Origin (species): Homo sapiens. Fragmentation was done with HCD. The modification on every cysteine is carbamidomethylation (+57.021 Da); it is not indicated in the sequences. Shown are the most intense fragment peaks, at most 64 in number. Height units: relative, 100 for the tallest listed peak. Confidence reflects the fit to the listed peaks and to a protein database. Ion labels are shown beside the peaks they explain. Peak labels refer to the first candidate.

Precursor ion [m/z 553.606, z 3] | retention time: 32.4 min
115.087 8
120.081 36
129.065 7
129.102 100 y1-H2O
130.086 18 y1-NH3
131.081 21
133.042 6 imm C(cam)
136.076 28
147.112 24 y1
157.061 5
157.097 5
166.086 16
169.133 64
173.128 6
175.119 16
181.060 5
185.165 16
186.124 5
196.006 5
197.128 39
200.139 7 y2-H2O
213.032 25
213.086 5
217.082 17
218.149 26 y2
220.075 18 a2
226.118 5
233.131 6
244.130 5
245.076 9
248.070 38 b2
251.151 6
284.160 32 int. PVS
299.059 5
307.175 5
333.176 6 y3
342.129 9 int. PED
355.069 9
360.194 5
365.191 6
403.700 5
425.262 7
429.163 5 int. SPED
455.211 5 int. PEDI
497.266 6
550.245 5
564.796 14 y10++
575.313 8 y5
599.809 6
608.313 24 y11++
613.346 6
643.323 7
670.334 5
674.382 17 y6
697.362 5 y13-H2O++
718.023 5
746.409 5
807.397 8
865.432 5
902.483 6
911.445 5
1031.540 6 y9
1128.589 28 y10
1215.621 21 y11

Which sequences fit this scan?
SCPVSPEDIVNKDAK
Posterior probability: 99%

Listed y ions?
y1, y2, y3, y5, y6, y9, y10 and y11.

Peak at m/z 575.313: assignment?
For m/z 575.313, the assignment is y5: the last 5 residues (NKDAK), charge 1+.

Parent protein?
Gamma-parvin (PARVG, Q9HBI0), residues 289 to 303.